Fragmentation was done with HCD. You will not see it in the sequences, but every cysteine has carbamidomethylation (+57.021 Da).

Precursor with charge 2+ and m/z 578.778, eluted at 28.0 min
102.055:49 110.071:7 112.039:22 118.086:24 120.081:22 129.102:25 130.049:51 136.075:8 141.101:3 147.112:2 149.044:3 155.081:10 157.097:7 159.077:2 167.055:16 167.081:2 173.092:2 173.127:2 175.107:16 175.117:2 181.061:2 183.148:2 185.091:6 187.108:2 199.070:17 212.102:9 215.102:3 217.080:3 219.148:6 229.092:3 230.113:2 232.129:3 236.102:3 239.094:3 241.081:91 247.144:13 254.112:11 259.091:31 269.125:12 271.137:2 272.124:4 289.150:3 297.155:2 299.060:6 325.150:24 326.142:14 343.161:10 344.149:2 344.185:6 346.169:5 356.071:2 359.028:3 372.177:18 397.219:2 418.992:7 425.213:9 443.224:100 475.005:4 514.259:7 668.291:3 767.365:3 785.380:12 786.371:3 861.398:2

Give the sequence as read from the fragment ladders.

Since the precursor at m/z 578.778 has charge 2+, its neutral mass is 1155.541 Da.

In the y series, reading runs from the C-terminus and begins at water plus a proton (19.018):
y1 118.086: +99.068 = V
y2 175.107: +57.021 = G
y3 232.129: +57.022 = G
y4 289.150: +57.021 = G
y5 346.169: +57.019 = G
y6 443.224: +97.055 = P
y7 514.259: +71.035 = A
y(n) 785.380: +271.121 = perhaps D + R (order unknown)
Gap between the last y ion and the whole peptide (MH+): 371.17 = residues not identified by this step

b-ion ladder, read starting at the N-terminus, from a single proton (1.007):
b1 130.049: +129.042 = perhaps E
b2 259.091: +129.042 = E
b3 372.177: +113.086 = L/I

These singly charged ions give only part of the sequence: <gap 129.042>EL<gap 271.121>APGGGGV. Any L could be I.

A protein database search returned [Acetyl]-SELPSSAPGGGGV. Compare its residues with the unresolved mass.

The gap of 129.042 is [Acetyl]-S, calculated 129.043.
The gap of 271.121 is PSS, calculated 271.117.
Peptide mass: 1155.541 Da (calculated).

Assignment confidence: confident
Fragment ions:
118.09,y1+
175.11,y2+
232.13,y3+
289.15,y4+
346.17,y5+
443.22,y6+
514.26,y7+
785.38,y10+
130.05,b1+
259.09,b2+
372.18,b3+
157.10,y2-H2O+
271.14,y4-H2O+
767.37,y10-H2O+
241.08,b2-H2O+
102.06,a1+
344.19,a3+
155.08,int(PG)
159.08,int(SA)
167.08,int(PS-H2O)
185.09,int(PS)
212.10,int(PGG)
229.09,int(GGGG)
254.11,int(PSS-H2O)
269.13,int(PGGG)
272.12,int(PSS)
326.14,int(PGGGG)
343.16,int(PSSA)